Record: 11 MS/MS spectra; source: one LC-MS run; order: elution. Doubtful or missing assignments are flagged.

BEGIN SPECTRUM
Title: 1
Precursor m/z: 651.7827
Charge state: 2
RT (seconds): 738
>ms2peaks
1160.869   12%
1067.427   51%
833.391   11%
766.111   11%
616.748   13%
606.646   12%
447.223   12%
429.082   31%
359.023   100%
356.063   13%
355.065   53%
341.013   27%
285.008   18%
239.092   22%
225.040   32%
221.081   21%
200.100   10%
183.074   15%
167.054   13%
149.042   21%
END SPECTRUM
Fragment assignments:
447.223 → y(4)
183.074 → b(2)
Peptide call: [-17.0265]-QANFEEGPDQGK
Confidence in the match: 60%
Precursor neutral mass: 1301.551 Da

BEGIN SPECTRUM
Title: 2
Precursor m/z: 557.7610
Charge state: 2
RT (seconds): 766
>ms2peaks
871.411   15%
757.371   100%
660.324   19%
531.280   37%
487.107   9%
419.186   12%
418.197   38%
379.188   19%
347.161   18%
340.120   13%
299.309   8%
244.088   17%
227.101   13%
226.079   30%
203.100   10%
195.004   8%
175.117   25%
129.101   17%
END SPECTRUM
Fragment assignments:
175.117 → y(1)
347.161 → y(3)
418.197 → y(4)
531.280 → y(5)
660.324 → y(6)
757.371 → y(7)
379.188 → y(7)++
871.411 → y(8)
244.088 → b(2)
226.079 → b(2)-H2O
340.120 → b(3)-H2O
227.101 → int PE
Peptide call: ENNPELAGDR
Confidence in the match: 99%
Monoisotopic mass: 1113.5051 Da; Explained intensity: 84%; Precursor neutral mass: 1113.507 Da

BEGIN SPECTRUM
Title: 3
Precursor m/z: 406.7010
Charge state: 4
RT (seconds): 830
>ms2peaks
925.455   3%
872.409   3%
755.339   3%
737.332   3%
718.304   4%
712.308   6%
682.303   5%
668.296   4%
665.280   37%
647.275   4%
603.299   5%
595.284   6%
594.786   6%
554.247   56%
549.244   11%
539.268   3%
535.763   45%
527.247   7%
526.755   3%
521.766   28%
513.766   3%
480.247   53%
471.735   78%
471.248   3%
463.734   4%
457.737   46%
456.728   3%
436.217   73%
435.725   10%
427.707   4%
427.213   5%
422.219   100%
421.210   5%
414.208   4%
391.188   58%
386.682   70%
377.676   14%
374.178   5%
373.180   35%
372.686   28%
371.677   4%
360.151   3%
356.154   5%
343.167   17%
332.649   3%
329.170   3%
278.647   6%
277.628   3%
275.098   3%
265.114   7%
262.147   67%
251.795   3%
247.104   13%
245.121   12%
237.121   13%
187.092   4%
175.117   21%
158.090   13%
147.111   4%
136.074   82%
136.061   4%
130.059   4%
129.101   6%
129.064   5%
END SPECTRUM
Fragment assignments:
175.117 → y(1)
262.147 → y(2)
391.188 → y(3)
554.247 → y(4)
277.628 → y(4)++
682.303 → y(5)
278.647 → b(4)++
343.167 → b(5)++
386.682 → b(6)++
436.217 → b(7)++
471.735 → b(8)++
535.763 → b(9)++
158.090 → y(1)-NH3
245.121 → y(2)-NH3
373.180 → y(3)-H2O
187.092 → y(3)-H2O++
665.280 → y(5)-NH3
332.649 → y(5)-H2O++
668.296 → b(5)-NH3
755.339 → b(6)-NH3
377.676 → b(6)-H2O++
427.213 → b(7)-H2O++
427.707 → b(7)-NH3++
526.755 → b(9)-H2O++
527.247 → b(9)-NH3++
136.074 → immonium Y
Peptide call: RNREESVAQYESR
Confidence in the match: 99%
Monoisotopic mass: 1622.7761 Da; Explained intensity: 63%; Precursor neutral mass: 1622.775 Da

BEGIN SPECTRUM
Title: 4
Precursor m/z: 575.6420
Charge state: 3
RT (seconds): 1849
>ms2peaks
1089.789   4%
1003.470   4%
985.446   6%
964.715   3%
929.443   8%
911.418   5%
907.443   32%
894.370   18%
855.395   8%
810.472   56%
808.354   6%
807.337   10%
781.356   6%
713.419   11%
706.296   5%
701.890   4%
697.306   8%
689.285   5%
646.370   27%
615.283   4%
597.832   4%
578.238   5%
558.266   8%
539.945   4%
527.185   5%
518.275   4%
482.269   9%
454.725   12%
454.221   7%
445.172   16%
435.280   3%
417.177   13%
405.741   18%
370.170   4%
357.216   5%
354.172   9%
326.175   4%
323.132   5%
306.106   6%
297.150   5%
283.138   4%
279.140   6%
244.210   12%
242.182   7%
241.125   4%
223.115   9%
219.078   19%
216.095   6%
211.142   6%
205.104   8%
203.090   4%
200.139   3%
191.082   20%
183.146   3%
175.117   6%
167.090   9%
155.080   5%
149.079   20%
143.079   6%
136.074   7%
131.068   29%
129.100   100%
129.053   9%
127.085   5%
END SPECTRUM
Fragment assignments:
175.117 → y(1)
713.419 → y(6)
357.216 → y(6)++
810.472 → y(7)
405.741 → y(7)++
646.370 → y(13)++
219.078 → b(2)
306.106 → b(3)
701.890 → y(14)-NH3++
155.080 → b(2)-CH4SO
370.170 → b(4)-CH4SO
191.082 → a(2)
283.138 → int PAGG
297.150 → int QPA
354.172 → int QPAG
482.269 → int PAGGAK
Peptide call: M[+15.9949]ASQPAGGAKPPTVQIR
Confidence in the match: 90%
Monoisotopic mass: 1723.9039 Da; Explained intensity: 30%; Precursor neutral mass: 1723.904 Da

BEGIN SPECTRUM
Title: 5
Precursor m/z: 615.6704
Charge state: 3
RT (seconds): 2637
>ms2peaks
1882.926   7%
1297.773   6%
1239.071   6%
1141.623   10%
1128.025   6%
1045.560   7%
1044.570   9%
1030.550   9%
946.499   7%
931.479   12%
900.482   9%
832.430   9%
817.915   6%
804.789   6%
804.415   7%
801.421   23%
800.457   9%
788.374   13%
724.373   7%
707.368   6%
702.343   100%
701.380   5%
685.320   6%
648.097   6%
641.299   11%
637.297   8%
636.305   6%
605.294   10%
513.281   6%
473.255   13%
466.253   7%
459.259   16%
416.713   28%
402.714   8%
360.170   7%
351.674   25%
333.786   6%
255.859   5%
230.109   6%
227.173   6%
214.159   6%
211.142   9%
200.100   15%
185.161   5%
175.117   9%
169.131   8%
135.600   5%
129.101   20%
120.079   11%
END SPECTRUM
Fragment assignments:
175.117 → y(1)
605.294 → y(5)
702.343 → y(6)
351.674 → y(6)++
801.421 → y(7)
900.482 → y(8)
1141.623 → y(11)
817.915 → y(16)++
211.142 → b(2)
832.430 → b(9)
416.713 → b(9)++
473.255 → b(10)++
1044.570 → b(11)
685.320 → y(6)-NH3
230.109 → int QT
Peptide call: LPVGAEHAGLVVPSNQTR
Confidence in the match: 90%
Monoisotopic mass: 1843.9904 Da; Explained intensity: 50%; Precursor neutral mass: 1843.989 Da

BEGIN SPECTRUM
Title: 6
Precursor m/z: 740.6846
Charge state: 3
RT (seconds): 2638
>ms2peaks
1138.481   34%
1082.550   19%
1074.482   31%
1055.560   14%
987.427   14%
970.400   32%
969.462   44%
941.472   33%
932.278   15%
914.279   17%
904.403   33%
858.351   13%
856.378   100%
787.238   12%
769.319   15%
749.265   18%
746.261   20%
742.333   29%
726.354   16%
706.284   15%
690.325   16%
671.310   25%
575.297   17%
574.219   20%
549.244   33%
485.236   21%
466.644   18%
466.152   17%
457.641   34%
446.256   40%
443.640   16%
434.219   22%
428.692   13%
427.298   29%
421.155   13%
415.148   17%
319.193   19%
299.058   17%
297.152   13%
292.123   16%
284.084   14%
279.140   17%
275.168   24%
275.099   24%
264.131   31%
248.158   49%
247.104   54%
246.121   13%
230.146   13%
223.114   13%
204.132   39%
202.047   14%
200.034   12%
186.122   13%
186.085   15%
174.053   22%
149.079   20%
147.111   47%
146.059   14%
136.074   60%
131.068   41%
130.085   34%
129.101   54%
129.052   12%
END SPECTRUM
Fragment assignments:
147.111 → y(1)
248.158 → y(2)
446.256 → y(4)
575.297 → y(5)
690.325 → y(6)
904.403 → y(8)
1138.481 → y(10)
671.310 → b(6)
742.333 → b(7)
856.378 → b(8)
428.692 → b(8)++
969.462 → b(9)
485.236 → b(9)++
1082.550 → b(10)
129.101 → y(1)-H2O
130.085 → y(1)-NH3
230.146 → y(2)-H2O
1074.482 → y(10)-CH4SO
292.123 → b(5)-NH3++
941.472 → a(9)
Peptide call: RQEGEAANLISM[+15.9949]DVDEPTTK
Confidence in the match: 99%
Monoisotopic mass: 2219.0376 Da; Explained intensity: 42%; Precursor neutral mass: 2219.032 Da

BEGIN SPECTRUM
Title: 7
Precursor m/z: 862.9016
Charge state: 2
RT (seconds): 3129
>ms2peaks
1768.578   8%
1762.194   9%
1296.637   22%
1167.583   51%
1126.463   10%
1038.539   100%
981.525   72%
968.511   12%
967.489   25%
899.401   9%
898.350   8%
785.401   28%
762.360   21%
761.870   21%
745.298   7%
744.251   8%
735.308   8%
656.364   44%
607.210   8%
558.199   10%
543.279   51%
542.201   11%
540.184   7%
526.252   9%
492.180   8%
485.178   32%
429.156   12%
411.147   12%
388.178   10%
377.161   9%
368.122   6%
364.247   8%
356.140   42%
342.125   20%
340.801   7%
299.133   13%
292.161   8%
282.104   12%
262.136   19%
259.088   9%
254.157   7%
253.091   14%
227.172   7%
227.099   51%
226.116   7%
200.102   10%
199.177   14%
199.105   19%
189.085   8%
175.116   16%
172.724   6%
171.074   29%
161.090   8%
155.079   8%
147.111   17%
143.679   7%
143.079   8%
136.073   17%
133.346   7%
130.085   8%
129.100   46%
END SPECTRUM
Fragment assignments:
175.116 → y(1)
543.279 → y(5)
656.364 → y(6)
785.401 → y(7)
981.525 → y(9)
1038.539 → y(10)
1167.583 → y(11)
1296.637 → y(12)
761.870 → y(14)++
429.156 → b(4)
558.199 → b(5)
744.251 → b(7)
526.252 → y(5)-NH3
282.104 → b(3)-H2O
411.147 → b(4)-H2O
540.184 → b(5)-H2O
143.079 → int AA
155.079 → int GP
199.105 → int PE-CO
227.099 → int PE
259.088 → int EE
356.140 → int PEE
485.178 → int PEEE
542.201 → int PEEEG
Peptide call: DSPEEEGPVELPEAAR
Confidence in the match: 99%
Monoisotopic mass: 1723.7901 Da; Explained intensity: 59%; Precursor neutral mass: 1723.789 Da

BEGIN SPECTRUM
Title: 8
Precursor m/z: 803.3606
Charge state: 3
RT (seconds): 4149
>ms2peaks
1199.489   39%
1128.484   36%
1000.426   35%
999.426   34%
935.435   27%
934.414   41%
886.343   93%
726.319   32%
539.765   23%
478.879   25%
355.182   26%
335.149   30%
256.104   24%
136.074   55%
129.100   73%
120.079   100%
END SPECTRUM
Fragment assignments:
335.149 → y(2)
726.319 → y(5)
886.343 → y(6)
999.426 → y(7)
1128.484 → y(8)
1199.489 → y(9)
934.414 → b(9)
120.079 → immonium F
136.074 → immonium Y
1000.426 → y(7) isotope
Peptide call: YGVNKGDEAFQAEIC[+57.0215]DIYC[+57.0215]R
Confidence in the match: 90%
Monoisotopic mass: 2407.0573 Da; Explained intensity: 71%; Precursor neutral mass: 2407.060 Da

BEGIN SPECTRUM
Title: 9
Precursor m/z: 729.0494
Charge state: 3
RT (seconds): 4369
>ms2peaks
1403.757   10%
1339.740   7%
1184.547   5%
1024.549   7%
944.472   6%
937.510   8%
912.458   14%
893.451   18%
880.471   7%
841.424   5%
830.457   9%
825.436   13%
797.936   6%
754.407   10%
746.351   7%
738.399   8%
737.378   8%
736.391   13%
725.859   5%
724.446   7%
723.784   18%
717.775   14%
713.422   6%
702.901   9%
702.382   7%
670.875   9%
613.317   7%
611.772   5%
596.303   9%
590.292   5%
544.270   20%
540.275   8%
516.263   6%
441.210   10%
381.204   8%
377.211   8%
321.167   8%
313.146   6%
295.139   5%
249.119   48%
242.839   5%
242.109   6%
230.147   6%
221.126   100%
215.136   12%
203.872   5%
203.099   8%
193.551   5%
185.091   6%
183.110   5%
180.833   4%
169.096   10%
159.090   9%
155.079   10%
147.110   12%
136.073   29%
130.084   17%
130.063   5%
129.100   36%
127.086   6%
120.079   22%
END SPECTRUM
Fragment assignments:
147.110 → y(1)
441.210 → y(3)
540.275 → y(4)
736.391 → y(6)
1403.757 → y(12)
702.382 → y(12)++
912.458 → y(16)++
249.119 → b(2)
129.100 → y(1)-H2O
130.084 → y(1)-NH3
230.147 → y(2)-CH4SO
377.211 → y(3)-CH4SO
221.126 → a(2)
590.292 → int PVVFM[+15.9949]
120.079 → immonium F
Peptide call: TFLTTM[+15.9949]APVISRDPVVFM[+15.9949]K
Confidence in the match: 90%
Monoisotopic mass: 2184.1323 Da; Explained intensity: 45%; Precursor neutral mass: 2184.126 Da

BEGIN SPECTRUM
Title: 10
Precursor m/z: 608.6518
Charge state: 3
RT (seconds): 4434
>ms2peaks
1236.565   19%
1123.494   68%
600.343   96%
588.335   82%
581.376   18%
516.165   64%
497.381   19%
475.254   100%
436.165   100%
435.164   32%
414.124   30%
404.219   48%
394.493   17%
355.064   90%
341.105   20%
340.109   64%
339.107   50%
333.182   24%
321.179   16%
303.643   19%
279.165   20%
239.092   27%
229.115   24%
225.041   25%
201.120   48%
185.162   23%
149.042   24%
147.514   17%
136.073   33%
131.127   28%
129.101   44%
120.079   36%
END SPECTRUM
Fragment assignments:
333.182 → y(3)
404.219 → y(4)
475.254 → y(5)
588.335 → y(6)
229.115 → b(2)
1123.494 → b(10)
201.120 → a(2)
120.079 → immonium F
Peptide call: DLVNHPNFDAIIAAGTR
Confidence in the match: 90%
Monoisotopic mass: 1822.9326 Da; Explained intensity: 32%; Precursor neutral mass: 1822.934 Da

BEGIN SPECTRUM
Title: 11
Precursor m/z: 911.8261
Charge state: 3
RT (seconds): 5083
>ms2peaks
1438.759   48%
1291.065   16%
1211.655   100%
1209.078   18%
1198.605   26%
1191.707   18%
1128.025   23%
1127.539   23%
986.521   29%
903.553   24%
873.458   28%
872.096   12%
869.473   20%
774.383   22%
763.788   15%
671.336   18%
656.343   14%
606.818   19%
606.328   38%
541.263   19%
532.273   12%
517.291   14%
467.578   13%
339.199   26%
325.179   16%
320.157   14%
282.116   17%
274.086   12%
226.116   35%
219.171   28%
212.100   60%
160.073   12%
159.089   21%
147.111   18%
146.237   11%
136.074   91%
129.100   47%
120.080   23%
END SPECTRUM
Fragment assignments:
147.111 → y(1)
517.291 → y(4)
774.383 → y(6)
873.458 → y(7)
1211.655 → y(10)
606.328 → y(10)++
1438.759 → y(12)
671.336 → b(6)
869.473 → b(8)
1198.605 → b(11)
129.100 → y(1)-H2O
339.199 → int LPQ
Peptide call: VAKEENVVLTDPNLPQLVQELQEK
Confidence in the match: 90%
Monoisotopic mass: 2732.4596 Da; Explained intensity: 41%; Precursor neutral mass: 2732.456 Da

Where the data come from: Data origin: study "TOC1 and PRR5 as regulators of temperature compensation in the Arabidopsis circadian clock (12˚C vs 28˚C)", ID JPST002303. Sample origin: Arabidopsis thaliana. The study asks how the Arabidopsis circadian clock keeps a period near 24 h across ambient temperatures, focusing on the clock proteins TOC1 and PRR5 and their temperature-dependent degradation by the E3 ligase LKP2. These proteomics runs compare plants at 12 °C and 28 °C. Digestion: trypsin. The spectra come from Orbitrap Exploris 480, and fragmentation was by HCD.